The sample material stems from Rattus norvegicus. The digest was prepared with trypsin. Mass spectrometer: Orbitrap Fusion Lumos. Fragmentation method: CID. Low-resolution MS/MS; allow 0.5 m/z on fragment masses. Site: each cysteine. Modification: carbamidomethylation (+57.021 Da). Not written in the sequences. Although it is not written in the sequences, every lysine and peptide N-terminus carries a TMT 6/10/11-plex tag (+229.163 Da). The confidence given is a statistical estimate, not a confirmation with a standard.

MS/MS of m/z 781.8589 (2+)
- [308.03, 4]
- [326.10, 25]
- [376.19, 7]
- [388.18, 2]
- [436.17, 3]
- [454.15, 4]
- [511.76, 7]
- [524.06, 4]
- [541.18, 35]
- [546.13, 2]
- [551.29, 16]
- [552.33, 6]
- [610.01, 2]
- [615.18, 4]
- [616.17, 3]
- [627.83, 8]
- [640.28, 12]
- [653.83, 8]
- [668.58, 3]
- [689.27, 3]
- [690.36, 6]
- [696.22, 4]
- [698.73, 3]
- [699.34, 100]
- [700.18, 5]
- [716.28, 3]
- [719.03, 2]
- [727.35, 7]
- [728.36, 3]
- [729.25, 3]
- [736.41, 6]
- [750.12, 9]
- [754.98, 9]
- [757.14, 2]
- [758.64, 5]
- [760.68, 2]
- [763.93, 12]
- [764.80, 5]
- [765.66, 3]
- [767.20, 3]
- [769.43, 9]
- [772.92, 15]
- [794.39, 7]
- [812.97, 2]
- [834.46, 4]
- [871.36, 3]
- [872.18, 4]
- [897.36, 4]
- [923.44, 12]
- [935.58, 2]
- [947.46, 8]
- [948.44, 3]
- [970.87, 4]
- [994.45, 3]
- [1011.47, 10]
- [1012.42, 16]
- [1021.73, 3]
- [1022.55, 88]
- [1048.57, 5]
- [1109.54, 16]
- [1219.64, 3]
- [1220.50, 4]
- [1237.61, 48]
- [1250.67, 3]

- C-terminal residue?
  F (phenylalanine).

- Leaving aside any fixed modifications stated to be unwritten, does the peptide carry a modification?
  Negative.

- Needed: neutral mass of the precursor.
  (m/z − 1.00728) × 2 = 1561.703 Da.

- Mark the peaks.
  326.10 (y2 +CF) | 454.15 (y3 +Q) | 541.18 (y4 +S) | 640.28 (y5 +V) | 769.43 (y6 +E) | 897.36 (y7 +Q) | 794.39 (b4) | 923.44 (b5 +E) | 1022.55 (b6 +V) | 1109.54 (b7 +S) | 1237.61 (b8 +Q) | 308.03 (y2-H2O) | 436.17 (y3-H2O) | 1219.64 (b8-H2O) | 772.92 (parent-H2O++)

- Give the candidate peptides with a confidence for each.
  ICYQEVSQCF (confident, 99%)

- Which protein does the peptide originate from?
  DNA damage-binding protein 1 (Ddb1, Q9ESW0), residues 724 to 733.

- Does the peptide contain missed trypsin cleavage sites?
  Zero.

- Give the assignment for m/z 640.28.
  m/z 640.28 represents y5, namely the last 5 residues (VSQCF), charge 1+.

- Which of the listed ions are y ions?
  y2, y3, y4, y5, y6 and y7.